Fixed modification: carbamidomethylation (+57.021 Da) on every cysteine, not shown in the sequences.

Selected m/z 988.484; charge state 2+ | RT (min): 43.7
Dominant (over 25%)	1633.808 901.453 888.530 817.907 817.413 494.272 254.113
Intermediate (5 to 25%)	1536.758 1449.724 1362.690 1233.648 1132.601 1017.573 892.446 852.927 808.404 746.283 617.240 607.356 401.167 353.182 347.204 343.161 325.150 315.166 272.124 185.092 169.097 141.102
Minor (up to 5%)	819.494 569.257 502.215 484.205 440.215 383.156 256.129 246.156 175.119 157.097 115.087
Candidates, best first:
- SSPAPSSETDEAPLIFTAR (99%)
Modified residues: none
Calculated mass: 1974.9535 Da
Matched intensity: 81%
Bond coverage: 15 of 18
Neutral mass: 1974.953 Da
Explained peaks:
- 141.10: int PA-CO
- 157.10: int SP-CO
- 169.10: int PA
- 175.12: y1
- 185.09: int SP
- 246.16: y2
- 254.11: b3-H2O
- 256.13: int SPA
- 272.12: b3
- 315.17: a4
- 325.15: b4-H2O
- 343.16: b4
- 347.20: y3
- 353.18: int SPAP
- 401.17: int PSSE
- 440.22: b5
- 494.27: y4
- 502.22: int PSSET
- 569.26: int PAPSSE
- 607.36: y5
- 617.24: int PSSETD
- 808.40: y15-H2O^2
- 817.41: y15^2
- 852.93: y16^2
- 888.53: y8
- 892.45: y17-H2O^2
- 901.45: y17^2
- 1017.57: y9
- 1132.60: y10
- 1233.65: y11
- 1362.69: y12
- 1449.72: y13
- 1536.76: y14
- 1633.81: y15

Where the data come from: Experimental condition: run type: standard. Fragmentation type: HCD. Material: synthetic peptides.